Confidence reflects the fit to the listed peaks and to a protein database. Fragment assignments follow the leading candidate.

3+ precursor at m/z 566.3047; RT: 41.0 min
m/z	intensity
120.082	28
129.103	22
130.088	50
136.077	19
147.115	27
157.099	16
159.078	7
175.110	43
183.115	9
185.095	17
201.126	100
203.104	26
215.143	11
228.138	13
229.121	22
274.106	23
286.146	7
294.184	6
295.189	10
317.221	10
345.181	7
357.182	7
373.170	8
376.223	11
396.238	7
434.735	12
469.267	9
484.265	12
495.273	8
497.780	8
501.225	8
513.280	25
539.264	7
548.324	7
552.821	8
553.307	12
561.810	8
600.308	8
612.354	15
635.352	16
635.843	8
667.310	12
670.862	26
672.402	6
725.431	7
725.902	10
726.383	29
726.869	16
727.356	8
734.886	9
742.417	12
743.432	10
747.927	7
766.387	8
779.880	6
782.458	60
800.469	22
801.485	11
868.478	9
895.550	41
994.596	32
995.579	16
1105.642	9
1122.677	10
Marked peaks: 147.115 [y1] | 317.221 [y3] | 672.402 [y7] | 800.469 [y9] | 469.267 [y10^2] | 497.780 [y11^2] | 561.810 [y12^2] | 635.352 [y13^2] | 670.862 [y14^2] | 734.886 [y15^2] | 229.121 [b2] | 357.182 [b3] | 129.103 [y1-H2O] | 130.088 [y1-NH3] | 726.383 [y15-NH3^2] | 201.126 [a2] | 120.082 [Imm-F]
Plausible peptides: {"DLQAFQGHGAGNLAGLK": "99%"}
Mods: none
Elemental formula: C74H117N23O23
Error: +13.5 ppm
Share of listed intensity explained: 38%
Source protein: Amino acid transporter heavy chain SLC3A2 (SLC3A2, P08195)
Residues: 229-245
Species: Homo sapiens
Observed mass: 1695.892 Da
Termini: one end was not made by the enzyme
Order taken from the database: D1-L2, G9-A10, G11-A14, G15-L16

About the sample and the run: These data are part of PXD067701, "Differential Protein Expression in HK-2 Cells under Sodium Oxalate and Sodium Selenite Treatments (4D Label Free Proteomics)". Sampled organism(s): Homo sapiens. Sample details: strain: HK-2; material: cells. Protease for the digest: trypsin. Instrument: Q Exactive (fragmentation by HCD).